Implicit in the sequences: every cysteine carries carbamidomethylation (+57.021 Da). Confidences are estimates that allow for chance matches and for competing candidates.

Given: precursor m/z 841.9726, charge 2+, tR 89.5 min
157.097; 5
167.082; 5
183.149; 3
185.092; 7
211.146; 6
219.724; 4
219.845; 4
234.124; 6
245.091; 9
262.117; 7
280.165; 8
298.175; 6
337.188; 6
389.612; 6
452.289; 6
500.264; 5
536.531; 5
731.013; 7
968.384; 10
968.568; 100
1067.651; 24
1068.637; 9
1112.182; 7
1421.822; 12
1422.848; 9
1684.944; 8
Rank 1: NFGPSLVPLLQVGWR
Posterior probability: 60%
Peak labels: 157.10: int(VG), 167.08: int(PS-H2O), 183.15: int(PL-CO), 185.09: int(PS), 211.15: int(PL), 234.12: a2, 245.09: b2-NH3, 262.12: b2, 280.17: int(PSL-H2O), 298.18: int(PSL), 452.29: int(PLLQ), 500.26: y4-NH3, 968.57: y8, 1067.65: y9, 1421.82: y13

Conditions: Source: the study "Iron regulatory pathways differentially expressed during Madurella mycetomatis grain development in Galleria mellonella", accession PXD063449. Sample species: Madurella mycetomatis. Sample conditions: strain: MM55; material: mycelia; treatment: iron limitation; time: 7 days; medium: iron-deplete yeast nitrogen base with glucose and glutamine, pH 6.5; extract: SDS lysate, FASP tryptic digest. Enzyme used for proteolysis: trypsin. The peptide ions were fragmented by HCD; the mass spectrometer was Q Exactive.